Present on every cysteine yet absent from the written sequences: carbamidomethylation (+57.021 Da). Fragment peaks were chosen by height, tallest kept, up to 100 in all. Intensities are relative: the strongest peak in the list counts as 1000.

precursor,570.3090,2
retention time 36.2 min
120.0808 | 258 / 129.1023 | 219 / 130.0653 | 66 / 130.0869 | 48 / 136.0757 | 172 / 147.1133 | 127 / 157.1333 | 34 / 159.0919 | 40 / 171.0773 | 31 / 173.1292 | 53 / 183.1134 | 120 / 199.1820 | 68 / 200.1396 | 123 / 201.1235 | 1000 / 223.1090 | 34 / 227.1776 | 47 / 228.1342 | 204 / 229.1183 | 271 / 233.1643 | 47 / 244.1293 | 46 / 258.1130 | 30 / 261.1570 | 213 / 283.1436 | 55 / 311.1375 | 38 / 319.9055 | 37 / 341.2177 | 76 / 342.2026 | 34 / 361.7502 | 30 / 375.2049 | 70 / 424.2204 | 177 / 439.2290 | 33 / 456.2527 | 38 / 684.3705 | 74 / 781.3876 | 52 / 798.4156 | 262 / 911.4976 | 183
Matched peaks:
147.1133	y1
261.1570	y2
424.2204	y3
684.3705	y5
798.4156	y6
911.4976	y7
229.1183	b2
342.2026	b3
129.1023	y1-H2O
130.0869	y1-NH3
244.1293	y2-NH3
781.3876	y6-NH3
201.1235	a2
199.1820	II-CO internal
200.1396	IN-CO internal
227.1776	II internal
228.1342	IN internal
283.1436	FY-CO internal
311.1375	FY internal
341.2177	IIN internal
375.2049	NIF internal
120.0808	F immonium
136.0757	Y immonium
Sequence: DIINIFYNK (prob. 99%)
Precursor mass error: +1.0 ppm | Matched intensity: 87% | Backbone bonds with an ion: 6 of 8 | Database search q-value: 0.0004 | Precursor neutral mass: 1138.603 Da

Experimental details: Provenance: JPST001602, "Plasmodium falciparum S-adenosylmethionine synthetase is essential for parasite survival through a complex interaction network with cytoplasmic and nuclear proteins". Protease for the digest: trypsin. The peptide ions were fragmented by HCD.